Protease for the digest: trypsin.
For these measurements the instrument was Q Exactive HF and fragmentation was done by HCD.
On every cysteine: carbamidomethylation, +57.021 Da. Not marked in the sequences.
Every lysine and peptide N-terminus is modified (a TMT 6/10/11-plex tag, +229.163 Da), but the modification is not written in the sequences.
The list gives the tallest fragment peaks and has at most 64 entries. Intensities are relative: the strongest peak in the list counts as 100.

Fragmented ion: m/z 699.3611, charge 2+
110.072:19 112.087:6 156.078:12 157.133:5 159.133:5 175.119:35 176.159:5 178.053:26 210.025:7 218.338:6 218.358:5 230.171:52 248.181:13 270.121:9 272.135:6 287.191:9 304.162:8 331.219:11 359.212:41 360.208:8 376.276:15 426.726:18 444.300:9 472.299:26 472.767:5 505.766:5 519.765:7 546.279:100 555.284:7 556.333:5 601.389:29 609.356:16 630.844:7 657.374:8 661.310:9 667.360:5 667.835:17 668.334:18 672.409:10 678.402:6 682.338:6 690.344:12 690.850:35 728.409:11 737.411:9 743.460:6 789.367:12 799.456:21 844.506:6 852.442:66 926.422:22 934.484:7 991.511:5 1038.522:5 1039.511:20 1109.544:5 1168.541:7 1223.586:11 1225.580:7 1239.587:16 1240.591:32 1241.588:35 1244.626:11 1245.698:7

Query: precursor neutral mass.
Taking the proton mass 1.00728 off the m/z and then multiplying by 2 gives 1396.708 Da.

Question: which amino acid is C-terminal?
Arginine, i.e. R.

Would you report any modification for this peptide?
No, none.

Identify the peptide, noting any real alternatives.
EIHQDWANR, probability 99%

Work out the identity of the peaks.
[(110.07, "immonium H"), (112.09, "immonium R-NH3"), (175.12, "y1+"), (230.17, "tag ion"), (272.14, "y2-NH3+"), (331.22, "a1+"), (359.21, "b1+"), (360.21, "b4-H2O++"), (426.73, "b5++"), (444.30, "a2+"), (472.30, "b2+"), (519.77, "b6++"), (546.28, "y4+"), (555.28, "b7++"), (609.36, "b3+"), (661.31, "y5+"), (690.85, "precursor-NH3++"), (737.41, "b4+"), (789.37, "y6+"), (852.44, "b5+"), (926.42, "y7+"), (1038.52, "b6+"), (1039.51, "y8+"), (1109.54, "b7+"), (1223.59, "b8+")]

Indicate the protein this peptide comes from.
Protein BRICK1 (Brk1, A6IBT1), residues 11 to 19.

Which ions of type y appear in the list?
y1, y4, y5, y6, y7 and y8.